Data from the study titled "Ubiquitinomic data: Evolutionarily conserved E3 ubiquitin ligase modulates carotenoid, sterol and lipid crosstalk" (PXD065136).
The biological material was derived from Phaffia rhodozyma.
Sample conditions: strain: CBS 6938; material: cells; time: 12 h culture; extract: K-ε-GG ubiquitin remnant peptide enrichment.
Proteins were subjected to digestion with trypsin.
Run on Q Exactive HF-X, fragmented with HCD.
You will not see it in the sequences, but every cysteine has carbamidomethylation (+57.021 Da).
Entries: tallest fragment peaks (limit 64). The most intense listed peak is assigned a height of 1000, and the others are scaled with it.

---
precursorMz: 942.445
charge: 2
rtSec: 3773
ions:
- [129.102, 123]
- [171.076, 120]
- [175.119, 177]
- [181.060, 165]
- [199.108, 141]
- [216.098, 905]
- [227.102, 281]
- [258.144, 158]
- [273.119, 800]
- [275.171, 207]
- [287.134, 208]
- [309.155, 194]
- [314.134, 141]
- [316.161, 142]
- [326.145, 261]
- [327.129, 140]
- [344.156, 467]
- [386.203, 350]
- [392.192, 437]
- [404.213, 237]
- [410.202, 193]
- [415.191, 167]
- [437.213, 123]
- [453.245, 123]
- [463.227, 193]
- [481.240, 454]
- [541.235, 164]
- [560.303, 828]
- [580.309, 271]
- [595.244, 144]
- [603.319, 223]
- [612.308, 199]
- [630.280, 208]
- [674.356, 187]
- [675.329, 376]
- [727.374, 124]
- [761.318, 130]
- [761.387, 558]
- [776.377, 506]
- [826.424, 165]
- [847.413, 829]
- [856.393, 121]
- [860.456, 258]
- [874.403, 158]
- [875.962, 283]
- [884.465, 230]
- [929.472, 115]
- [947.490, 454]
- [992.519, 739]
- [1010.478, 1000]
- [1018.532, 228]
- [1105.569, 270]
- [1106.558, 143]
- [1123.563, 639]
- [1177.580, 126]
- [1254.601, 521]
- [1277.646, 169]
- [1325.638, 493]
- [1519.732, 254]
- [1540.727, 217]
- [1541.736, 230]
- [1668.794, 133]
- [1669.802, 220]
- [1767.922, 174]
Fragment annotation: 129.102 [y1-H2O+], 216.098 [b2+], 258.144 [y2-NH3+], 273.119 [b3+], 275.171 [y2+], 287.134 [int. ASQ], 316.161 [a4+], 326.145 [b4-H2O+], 327.129 [b4-NH3+], 344.156 [b4+], 386.203 [y3-H2O+], 404.213 [y3+], 541.235 [b6-H2O+], 560.303 [y5+], 630.280 [b7+], 675.329 [y6+], 761.318 [b8+], 776.377 [y7+], 847.413 [y8+], 856.393 [b9-H2O+], 874.403 [b9+], 1010.478 [y9+], 1123.563 [y10+], 1254.601 [y11+], 1325.638 [y12+], 1540.727 [y14+], 1541.736 [y14+ iso1], 1668.794 [y16+], 1669.802 [y16+ iso1]
Possible sequences:
1) SQGASQAMLYATDGVEQK (99%)
Calculated mass: 1882.8731 Da
Bond coverage: 13 of 17
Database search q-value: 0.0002
Organism: Phaffia rhodozyma
Residues whose order the peaks leave open: S1-Q2, S5-Q6, G14-V15, Q17-K18